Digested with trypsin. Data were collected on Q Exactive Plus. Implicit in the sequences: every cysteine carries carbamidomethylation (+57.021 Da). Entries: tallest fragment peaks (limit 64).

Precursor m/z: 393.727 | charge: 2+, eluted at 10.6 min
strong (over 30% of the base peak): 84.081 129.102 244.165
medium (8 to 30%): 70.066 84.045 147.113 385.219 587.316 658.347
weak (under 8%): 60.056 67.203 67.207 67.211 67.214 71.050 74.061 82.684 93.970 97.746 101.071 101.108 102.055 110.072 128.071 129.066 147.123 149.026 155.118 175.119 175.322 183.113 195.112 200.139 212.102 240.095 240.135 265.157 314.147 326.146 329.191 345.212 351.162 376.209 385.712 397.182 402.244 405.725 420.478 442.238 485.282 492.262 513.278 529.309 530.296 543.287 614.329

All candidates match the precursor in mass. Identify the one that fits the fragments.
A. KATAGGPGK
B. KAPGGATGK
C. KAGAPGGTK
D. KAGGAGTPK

Which one? D, KAGGAGTPK. Number of matched b and y ions: 4 for A, 4 for B, 5 for C and 10 for D.

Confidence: confident, 99%
Fragment matches:
mz,ion
70.066,Imm-P
74.061,Imm-T
84.081,Imm-K-NH3
101.108,a1+
129.102,y1-H2O+
147.113,y1+
183.113,b2-NH3+
200.139,b2+
240.135,b3-NH3+
244.165,y2+
345.212,y3+
385.219,b5+
442.238,b6+
530.296,y6+
543.287,b7+
587.316,y7+
658.347,y8+